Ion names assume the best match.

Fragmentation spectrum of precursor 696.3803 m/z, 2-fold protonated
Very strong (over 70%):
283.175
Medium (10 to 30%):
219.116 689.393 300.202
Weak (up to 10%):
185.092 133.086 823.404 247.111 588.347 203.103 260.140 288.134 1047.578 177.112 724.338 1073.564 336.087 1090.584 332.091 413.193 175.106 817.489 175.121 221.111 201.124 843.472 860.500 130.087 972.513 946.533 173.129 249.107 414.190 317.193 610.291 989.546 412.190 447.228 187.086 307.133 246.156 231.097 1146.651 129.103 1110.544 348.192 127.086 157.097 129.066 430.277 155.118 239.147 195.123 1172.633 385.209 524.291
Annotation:
175.121	y1 +R
246.156	y2 +A
317.193	y3 +A
430.277	y4 +L
588.347	y6 +GT
689.393	y7 +T
860.500	y8 +K[Carbamyl]
989.546	y9 +E
1090.584	y10 +T
203.103	b2 +TT
843.472	y8-NH3
972.513	y9-NH3
1073.564	y10-NH3
1172.633	y11-NH3
185.092	b2-H2O
385.209	b4-H2O
175.106	a2
What it could be:
1. TTVTEK[Carbamyl]TGTLAAR	high
Mods: carbamylation on K6
Chemical formula: C57H102N18O22
Monoisotopic mass: 1390.7416 Da
Error: +3.2 ppm
Explained intensity: 22%
Bond coverage: 10 of 12
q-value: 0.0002
Protein: AP-2 complex subunit alpha (PTSG_08542, F2UJZ7)
Protein positions: 621-633
Organism: Salpingoeca rosetta

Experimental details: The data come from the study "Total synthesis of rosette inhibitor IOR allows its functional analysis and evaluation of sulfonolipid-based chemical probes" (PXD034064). Peptides were produced with trypsin as the protease.